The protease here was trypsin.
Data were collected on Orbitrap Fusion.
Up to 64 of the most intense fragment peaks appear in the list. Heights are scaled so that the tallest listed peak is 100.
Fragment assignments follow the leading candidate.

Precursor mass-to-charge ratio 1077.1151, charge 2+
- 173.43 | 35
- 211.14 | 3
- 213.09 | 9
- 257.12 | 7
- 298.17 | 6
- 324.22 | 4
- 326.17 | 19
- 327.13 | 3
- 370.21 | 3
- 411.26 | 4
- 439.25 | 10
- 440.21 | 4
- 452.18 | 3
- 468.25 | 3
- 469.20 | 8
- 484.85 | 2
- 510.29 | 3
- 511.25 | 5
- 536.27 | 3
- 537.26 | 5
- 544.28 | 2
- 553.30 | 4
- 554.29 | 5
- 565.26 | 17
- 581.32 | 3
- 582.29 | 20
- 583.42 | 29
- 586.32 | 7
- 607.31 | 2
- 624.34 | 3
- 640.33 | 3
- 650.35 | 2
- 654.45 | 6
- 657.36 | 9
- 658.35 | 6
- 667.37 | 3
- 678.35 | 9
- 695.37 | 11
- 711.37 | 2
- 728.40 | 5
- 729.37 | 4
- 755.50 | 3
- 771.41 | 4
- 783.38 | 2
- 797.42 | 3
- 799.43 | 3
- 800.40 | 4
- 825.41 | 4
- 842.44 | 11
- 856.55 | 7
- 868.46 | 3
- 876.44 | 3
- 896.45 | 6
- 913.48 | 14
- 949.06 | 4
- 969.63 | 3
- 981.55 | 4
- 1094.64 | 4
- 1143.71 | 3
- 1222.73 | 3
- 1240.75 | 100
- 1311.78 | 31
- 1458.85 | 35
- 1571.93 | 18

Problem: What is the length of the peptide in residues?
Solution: It has 21 residues.

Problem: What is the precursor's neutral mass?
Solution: 2152.216 Da, i.e. (m/z − 1.00728) × 2.

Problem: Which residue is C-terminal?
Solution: Lysine [K].

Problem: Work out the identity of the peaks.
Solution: {"211.14": "internal PL", "213.09": "internal PD", "257.12": "b(3)", "324.22": "internal PLI", "326.17": "internal PDI", "327.13": "internal NPD", "439.25": "internal PDII", "440.21": "internal NPDI", "452.18": "b(5)-NH3", "469.20": "b(5)", "554.29": "a(6)", "565.26": "b(6)-NH3", "582.29": "b(6)", "583.42": "y(5)", "586.32": "internal PDIIF", "654.45": "y(6)", "657.36": "internal PDIIFA", "667.37": "a(7)", "678.35": "b(7)-NH3", "695.37": "b(7)", "755.50": "y(7)", "825.41": "b(8)-NH3", "842.44": "b(8)", "856.55": "y(8)", "896.45": "b(9)-NH3", "913.48": "b(9)", "949.06": "y(18) 2+", "969.63": "y(9)", "1222.73": "y(12)-H2O", "1240.75": "y(12)", "1311.78": "y(13)", "1458.85": "y(14)", "1571.93": "y(15)"}

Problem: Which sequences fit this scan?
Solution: AANPDIIFAPSSITTAPLIIK (prob. 99%)